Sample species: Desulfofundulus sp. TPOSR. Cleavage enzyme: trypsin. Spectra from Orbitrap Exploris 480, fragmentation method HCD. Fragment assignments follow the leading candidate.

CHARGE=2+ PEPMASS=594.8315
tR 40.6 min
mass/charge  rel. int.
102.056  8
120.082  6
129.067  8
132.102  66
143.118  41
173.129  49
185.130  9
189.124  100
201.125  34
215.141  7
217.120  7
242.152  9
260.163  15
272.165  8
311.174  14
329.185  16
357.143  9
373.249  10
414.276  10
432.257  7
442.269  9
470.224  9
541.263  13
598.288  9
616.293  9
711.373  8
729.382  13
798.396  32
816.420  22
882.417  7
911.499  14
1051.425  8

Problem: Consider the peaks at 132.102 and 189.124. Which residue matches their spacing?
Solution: Here the gap is 57.022, a match for glycine (G) with its residue mass of 57.021.

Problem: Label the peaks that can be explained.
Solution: 132.102 [y1 +L], 189.124 [y2 +G], 260.163 [y3 +A], 373.249 [y4 +L], 201.125 [b2 +SL], 272.165 [b3 +A], 329.185 [b4 +G], 442.269 [b5 +L], 816.420 [b9], 242.152 [y3-H2O], 729.382 [y8-H2O], 311.174 [b4-H2O], 798.396 [b9-H2O], 911.499 [b10-H2O], 173.129 [a2], 414.276 [a5], 129.067 [internal-AG], 185.130 [internal-LA], 102.056 [imm(E)]

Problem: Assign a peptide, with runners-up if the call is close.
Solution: SLAGLSSAELAGL (very strong, 99%)

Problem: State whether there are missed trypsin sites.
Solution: None.

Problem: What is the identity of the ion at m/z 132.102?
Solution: m/z: 132.102 | Ion: y1 | Description: the last residue (L), charge 1+